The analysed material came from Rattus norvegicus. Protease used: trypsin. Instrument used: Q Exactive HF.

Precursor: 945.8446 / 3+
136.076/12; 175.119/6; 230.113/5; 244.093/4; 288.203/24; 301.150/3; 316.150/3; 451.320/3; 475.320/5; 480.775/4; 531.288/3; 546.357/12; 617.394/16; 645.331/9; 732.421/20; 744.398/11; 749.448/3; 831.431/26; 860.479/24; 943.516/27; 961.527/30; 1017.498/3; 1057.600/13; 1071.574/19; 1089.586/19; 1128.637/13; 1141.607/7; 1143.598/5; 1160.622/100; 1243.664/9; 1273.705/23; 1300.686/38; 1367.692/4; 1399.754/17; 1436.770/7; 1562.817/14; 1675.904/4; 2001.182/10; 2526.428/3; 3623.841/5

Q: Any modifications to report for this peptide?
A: Yes, the peptide bears a TMTpro tag on the N-terminus.

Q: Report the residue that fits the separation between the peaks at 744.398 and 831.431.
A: Taking the difference yields 87.033, in agreement with serine (S), residue mass 87.032.

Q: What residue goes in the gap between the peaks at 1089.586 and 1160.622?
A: The residue matching the gap of 71.036 is alanine (A), residue mass 71.037.

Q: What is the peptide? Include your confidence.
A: (+304.21)-GLAADQTQALYVGDAILSVNGADLR
Confidence: 99%
Alternative assignments: -

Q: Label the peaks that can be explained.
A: y1 = 175.119 | y2 = 288.203 | y5 = 531.288 | y6 = 645.331 | y7 = 744.398 | y8 = 831.431 | y10 = 1057.600 | y11 = 1128.637 | y12 = 1243.664 | y13 = 1300.686 | y14 = 1399.754 | y15 = 1562.817 | y16 = 1675.904 | b2 = 475.320 | b3 = 546.357 | b4 = 617.394 | b5 = 732.421 | b6 = 860.479 | b7 = 961.527 | b8 = 1089.586 | b9 = 1160.622 | b10 = 1273.705 | b11 = 1436.770 | b7-18 = 943.516 | b8-18 = 1071.574 | b9-17 = 1143.598 | int QT = 230.113 | int DQ = 244.093 | int TQA = 301.150 | immonium Y = 136.076

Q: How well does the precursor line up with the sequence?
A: Using the theoretical m/z of 945.8439, one obtains an error of +0.7 ppm.

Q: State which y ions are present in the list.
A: y1, y2, y5, y6, y7, y8, y10, y11, y12, y13, y14, y15 and y16.

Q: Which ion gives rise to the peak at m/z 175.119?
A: m/z 175.119, ion y1, the last residue (R), charge 1+.